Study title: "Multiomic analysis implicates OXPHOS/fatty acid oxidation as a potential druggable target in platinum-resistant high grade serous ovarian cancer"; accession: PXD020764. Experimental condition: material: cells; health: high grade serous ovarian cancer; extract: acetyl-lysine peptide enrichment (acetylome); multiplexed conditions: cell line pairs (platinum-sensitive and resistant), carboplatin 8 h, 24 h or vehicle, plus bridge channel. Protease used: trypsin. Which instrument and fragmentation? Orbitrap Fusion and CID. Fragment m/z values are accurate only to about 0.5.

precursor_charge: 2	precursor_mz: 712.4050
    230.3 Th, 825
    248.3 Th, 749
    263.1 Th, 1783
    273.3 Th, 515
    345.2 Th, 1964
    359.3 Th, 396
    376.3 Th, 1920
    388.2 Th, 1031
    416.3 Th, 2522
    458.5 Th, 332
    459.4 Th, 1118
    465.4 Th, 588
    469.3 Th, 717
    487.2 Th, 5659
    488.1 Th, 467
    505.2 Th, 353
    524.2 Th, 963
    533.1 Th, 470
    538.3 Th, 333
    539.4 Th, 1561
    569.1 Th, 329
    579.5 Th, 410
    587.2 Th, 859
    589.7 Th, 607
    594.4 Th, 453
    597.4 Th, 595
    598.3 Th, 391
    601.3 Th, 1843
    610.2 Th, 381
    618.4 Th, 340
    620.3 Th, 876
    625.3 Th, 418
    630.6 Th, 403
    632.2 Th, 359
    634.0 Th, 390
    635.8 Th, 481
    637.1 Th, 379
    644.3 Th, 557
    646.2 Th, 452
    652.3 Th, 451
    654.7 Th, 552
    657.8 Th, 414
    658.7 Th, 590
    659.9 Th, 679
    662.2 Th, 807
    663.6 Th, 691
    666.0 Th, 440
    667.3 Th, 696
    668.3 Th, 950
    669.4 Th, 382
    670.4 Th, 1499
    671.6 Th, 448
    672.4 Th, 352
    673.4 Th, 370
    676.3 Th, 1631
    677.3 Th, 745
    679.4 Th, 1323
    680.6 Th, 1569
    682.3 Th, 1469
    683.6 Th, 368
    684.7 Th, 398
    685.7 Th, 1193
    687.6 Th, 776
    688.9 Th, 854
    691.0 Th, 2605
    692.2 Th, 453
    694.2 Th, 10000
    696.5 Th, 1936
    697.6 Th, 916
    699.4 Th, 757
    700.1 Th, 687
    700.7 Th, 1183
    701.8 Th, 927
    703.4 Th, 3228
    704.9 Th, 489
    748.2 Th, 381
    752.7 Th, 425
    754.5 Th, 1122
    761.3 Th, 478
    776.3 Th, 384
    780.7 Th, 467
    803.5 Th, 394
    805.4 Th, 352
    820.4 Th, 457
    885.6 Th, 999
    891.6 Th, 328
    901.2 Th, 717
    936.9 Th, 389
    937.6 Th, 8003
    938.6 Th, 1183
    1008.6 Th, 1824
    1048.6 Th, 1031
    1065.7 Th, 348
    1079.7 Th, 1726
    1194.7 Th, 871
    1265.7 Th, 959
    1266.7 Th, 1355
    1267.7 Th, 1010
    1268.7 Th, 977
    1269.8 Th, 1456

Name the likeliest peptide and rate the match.
(tmt)-DAAPK(ac)MYK(tmt)
Confidence: 99%

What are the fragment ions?
376.3 is y1+ | 539.4 is y2+ | 670.4 is y3+ | 937.6 is y5+ | 1008.6 is y6+ | 1079.7 is y7+ | 345.2 is b1+ | 416.3 is b2+ | 487.2 is b3+ | 754.5 is b5+ | 885.6 is b6+ | 1048.6 is b7+ | 359.3 is y1-NH3+ | 388.2 is a2+ | 459.4 is a3+ | 703.4 is precursor-H2O++ | 488.1 is b3+ isotope | 671.6 is y3+ isotope | 938.6 is y5+ isotope